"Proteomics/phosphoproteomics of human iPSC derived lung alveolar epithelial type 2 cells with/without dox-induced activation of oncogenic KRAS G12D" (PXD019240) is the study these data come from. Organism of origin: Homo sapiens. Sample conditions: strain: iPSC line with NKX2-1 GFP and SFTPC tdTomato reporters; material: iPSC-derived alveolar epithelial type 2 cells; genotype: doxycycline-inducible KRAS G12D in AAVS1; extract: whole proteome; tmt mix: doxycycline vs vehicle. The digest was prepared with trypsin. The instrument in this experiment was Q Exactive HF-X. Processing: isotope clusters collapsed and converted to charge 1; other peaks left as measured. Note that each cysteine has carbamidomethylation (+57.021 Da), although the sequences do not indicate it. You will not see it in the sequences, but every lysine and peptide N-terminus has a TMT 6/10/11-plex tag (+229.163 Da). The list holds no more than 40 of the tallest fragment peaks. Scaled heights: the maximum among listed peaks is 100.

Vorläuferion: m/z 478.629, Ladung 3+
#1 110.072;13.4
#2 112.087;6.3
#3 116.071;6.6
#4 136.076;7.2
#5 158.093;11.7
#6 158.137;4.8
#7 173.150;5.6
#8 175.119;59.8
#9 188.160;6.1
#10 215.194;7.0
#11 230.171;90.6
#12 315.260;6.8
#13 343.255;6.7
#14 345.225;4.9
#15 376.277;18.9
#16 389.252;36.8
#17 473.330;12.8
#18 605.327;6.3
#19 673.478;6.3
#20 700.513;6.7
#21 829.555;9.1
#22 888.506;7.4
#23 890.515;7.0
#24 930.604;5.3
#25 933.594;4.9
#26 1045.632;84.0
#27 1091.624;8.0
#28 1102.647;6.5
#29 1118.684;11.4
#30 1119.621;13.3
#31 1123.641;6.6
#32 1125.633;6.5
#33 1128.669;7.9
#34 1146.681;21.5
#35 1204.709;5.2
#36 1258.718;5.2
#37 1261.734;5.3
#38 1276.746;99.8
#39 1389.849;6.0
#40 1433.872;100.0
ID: IKETDTIR, probability 99%
Chemical formula: C57[13C]8H114N14[15N]2O19
Calculated monoisotopic mass: 1432.8655 Da
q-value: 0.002
Protein match: Polypeptide N-acetylgalactosaminyltransferase 5 (GALNT5, Q7Z7M9)
Protein positions: 659-666
Neutral mass: 1432.865 Da
Residues the ladder does not order: none
Peak identities: 175.119 = y1; 389.252 = y3; 605.327 = y5; 1091.624 = y7; 343.255 = b1; 700.513 = b2; 829.555 = b3; 930.604 = b4; 1045.632 = b5; 1146.681 = b6; 158.093 = y1-NH3; 1128.669 = b6-H2O; 315.260 = a1; 1118.684 = a6; 1433.872 = precursor; 112.087 = imm R-NH3; 230.171 = tag ion